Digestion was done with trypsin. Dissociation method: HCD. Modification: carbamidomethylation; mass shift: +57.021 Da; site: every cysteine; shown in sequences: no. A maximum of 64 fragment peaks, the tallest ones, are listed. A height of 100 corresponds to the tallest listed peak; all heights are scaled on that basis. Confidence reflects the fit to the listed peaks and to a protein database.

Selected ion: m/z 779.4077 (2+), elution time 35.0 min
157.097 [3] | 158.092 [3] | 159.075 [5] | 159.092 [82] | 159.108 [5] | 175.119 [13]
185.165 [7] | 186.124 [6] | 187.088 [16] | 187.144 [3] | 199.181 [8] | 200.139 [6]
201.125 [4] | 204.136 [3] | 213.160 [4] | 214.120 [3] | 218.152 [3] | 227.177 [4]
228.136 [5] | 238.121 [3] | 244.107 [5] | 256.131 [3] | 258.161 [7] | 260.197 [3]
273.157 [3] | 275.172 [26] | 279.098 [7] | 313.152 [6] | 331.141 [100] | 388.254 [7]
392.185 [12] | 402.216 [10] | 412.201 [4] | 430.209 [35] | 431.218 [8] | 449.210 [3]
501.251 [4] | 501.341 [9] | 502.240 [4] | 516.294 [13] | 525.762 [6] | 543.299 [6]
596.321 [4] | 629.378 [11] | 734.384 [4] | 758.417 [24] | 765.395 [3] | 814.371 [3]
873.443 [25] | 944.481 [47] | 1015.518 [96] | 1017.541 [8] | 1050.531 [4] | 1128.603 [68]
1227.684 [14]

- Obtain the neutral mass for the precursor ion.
  (m/z − 1.00728) × 2 = 1556.801 Da.

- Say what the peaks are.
  175.119 -> y1 | 516.294 -> y4 | 629.378 -> y5 | 758.417 -> y6 | 873.443 -> y7 | 944.481 -> y8 | 1015.518 -> y9 | 1128.603 -> y10 | 331.141 -> b3 | 430.209 -> b4 | 543.299 -> b5 | 158.092 -> y1-NH3 | 412.201 -> b4-H2O | 596.321 -> b6-H2O | 402.216 -> a4 | 185.165 -> internal VI-CO | 200.139 -> internal IN-CO | 213.160 -> internal VI | 228.136 -> internal IN | 244.107 -> internal GW | 159.092 -> immonium W

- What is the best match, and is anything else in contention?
  SGWVIAADEINNLR
Confidence in the match: confident, 99%
Alternatives: none